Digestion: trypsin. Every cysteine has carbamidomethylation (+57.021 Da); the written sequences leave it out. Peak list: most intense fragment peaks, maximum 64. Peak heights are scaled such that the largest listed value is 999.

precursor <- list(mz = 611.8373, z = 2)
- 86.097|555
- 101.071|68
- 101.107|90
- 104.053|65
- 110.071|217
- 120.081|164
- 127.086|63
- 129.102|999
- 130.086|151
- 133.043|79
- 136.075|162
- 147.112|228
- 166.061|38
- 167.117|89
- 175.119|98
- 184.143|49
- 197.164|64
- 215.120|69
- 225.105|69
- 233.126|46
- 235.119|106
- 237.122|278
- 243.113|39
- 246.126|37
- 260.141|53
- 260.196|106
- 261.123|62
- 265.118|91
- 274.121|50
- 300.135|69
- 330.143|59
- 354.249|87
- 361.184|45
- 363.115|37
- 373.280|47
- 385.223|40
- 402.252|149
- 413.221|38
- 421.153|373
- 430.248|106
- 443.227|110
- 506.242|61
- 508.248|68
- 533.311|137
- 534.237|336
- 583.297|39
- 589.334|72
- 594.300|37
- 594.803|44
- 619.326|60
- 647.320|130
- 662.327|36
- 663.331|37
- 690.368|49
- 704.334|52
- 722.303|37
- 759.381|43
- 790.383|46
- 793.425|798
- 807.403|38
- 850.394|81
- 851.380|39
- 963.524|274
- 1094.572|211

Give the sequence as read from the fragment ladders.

A neutral mass of 1221.660 Da follows from the precursor at m/z 611.8373 with charge 2+.

y ladder (C-terminus first), start = water + proton (19.018):
y1 147.112: +128.094 = K
y2 260.196: +113.084 = L/I
y3 373.280: +113.084 = L/I
y4 533.311: +160.031 = C(+57.02)
y6 793.425: +260.114 = a gap that fits L/I + M(+15.99), or P + Y (order open)
y8 963.524: +170.099 = a gap that fits A + V, or G + L/I (order open)
y9 1094.572: +131.048 = M
From the final y ion to the full peptide (MH+): 128.10 = K

b series, N-terminal residue first, counted from a proton (1.007):
b2 260.141: +259.134 = a gap that fits K + M (order open)
b4 430.248: +170.107 = a gap that fits A + V, or G + L/I (order open)
b6 690.368: +260.120 = a gap that fits L/I + M(+15.99), or P + Y (order open)
b7 850.394: +160.026 = C(+57.02)
Step from the final b ion to the whole peptide (MH+ - H2O): 354.26 = unidentified residues

These singly charged ions give only part of the sequence: KM[170.107][260.120]CLLK. Leu and Ile weigh the same, so both are written L.

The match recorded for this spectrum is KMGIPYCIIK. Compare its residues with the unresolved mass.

170.107 Da is GI, whose residues add up to 170.106.
260.120 Da is PY, whose residues add up to 260.116.
Calculated mass 1221.661 Da; observed 1221.660 Da.

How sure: 99%
Labelled peaks: 86.097 immonium L/I | 101.107 a1 | 104.053 immonium M | 129.102 y1-H2O | 130.086 y1-NH3 | 133.043 immonium C(cam) | 136.075 immonium Y | 147.112 y1 | 233.126 int(PY-CO) | 243.113 b2-NH3 | 246.126 int(CI-CO) | 260.141 b2 | 260.196 y2 | 261.123 int(PY) | 274.121 int(CI) | 300.135 b3-NH3 | 373.280 y3 | 402.252 a4 | 413.221 b4-NH3 | 421.153 int(PYC) | 430.248 b4 | 533.311 y4 | 534.237 int(IPYC) | 647.320 int(PYCII) | 690.368 b6 | 793.425 y6 | 850.394 b7 | 963.524 y8 | 1094.572 y9